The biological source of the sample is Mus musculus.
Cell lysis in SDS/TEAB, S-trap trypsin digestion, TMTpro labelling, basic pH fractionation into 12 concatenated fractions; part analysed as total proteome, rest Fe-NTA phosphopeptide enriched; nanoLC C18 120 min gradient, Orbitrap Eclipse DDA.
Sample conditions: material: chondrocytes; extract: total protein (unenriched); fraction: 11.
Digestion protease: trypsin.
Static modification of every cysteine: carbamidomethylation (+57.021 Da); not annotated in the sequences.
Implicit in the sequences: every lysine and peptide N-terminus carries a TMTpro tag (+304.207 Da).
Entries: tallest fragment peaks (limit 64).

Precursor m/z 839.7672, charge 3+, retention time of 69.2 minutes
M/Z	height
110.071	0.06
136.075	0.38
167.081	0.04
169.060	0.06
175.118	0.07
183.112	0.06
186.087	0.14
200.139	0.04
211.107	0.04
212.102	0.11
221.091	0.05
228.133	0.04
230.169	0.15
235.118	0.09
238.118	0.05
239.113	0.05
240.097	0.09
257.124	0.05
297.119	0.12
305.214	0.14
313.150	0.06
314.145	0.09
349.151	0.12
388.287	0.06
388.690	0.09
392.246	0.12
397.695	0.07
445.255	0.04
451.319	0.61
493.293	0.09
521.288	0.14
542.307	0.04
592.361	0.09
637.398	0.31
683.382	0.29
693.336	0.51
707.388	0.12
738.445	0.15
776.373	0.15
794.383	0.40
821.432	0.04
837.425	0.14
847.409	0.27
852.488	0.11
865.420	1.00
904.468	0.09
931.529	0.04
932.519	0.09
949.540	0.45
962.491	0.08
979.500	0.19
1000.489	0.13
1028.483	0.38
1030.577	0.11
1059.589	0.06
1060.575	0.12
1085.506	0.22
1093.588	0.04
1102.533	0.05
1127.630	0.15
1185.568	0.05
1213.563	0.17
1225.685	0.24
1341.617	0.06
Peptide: SEGDTAYGQQVQPNTWK [99%]
PTMs: only the fixed ones
Mass error: +0.2 ppm
Intensity explained: 74%
From protein: Lipoma-preferred partner homolog (Lpp, Q8BFW7)
Protein's organism: Mus musculus
Neutral mass: 2516.280 Da
Peak assignments: 451.319 [y1]; 637.398 [y2]; 738.445 [y3]; 852.488 [y4]; 949.540 [y5]; 392.246 [b1]; 521.288 [b2]; 693.336 [b4]; 794.383 [b5]; 865.420 [b6]; 1028.483 [b7]; 1085.506 [b8]; 1213.563 [b9]; 1341.617 [b10]; 931.529 [y5-H2O]; 932.519 [y5-NH3]; 1059.589 [y6-H2O]; 1060.575 [y6-NH3]; 904.468 [y13-NH3++]; 776.373 [b5-H2O]; 847.409 [b6-H2O]; 493.293 [a2]; 837.425 [a6]; 1000.489 [a7]; 1185.568 [a9]; 186.087 [int. GQ]; 200.139 [int. QV-CO]; 212.102 [int. PN]; 221.091 [int. YG]; 228.133 [int. QV]; 257.124 [int. QQ]; 313.150 [int. PNT]; 314.145 [int. GQQ]; 349.151 [int. YGQ]; 136.075 [imm(Y)]; 305.214 [tag ion]
Another precursor seems to contribute: STVDNTGLAQPPPHIPVTPNR (3+, m/z 839.12): 175.118 [y1]; 592.361 [b3]; 683.382 [y6]; 707.388 [b4]; 821.432 [b5]; 979.500 [b7]; 1030.577 [y9]; 1127.630 [y10]